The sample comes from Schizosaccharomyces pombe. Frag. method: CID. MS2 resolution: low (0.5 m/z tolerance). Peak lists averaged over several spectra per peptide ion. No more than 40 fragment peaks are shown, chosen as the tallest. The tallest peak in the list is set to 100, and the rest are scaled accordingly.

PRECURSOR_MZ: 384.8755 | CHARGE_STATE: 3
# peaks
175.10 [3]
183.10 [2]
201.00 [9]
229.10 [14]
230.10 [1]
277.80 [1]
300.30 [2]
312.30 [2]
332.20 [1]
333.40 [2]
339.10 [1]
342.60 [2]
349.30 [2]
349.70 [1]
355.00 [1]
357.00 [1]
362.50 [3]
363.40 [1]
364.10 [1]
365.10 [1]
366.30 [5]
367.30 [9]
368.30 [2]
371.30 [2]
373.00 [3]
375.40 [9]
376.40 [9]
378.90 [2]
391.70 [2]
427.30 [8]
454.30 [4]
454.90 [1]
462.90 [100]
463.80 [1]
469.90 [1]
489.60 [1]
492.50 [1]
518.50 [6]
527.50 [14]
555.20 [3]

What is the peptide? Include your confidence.
VEAAVQSGVHR 99%

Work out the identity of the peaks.
175.10: y1 +R; 555.20: y5; 391.70: y7^2 +VQ; 427.30: y8^2 +A; 462.90: y9^2 +A; 527.50: y10^2 +E; 229.10: b2 +VE; 300.30: b3 +A; 201.00: a2

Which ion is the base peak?
That's y9^2 at m/z 462.90, in other words the last 9 residues (AAVQSGVHR), charge 2+.

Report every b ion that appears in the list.
b2 and b3.

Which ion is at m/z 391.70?
The peak at m/z 391.70 is the ion y7^2, which here means the last 7 residues (VQSGVHR), charge 2+.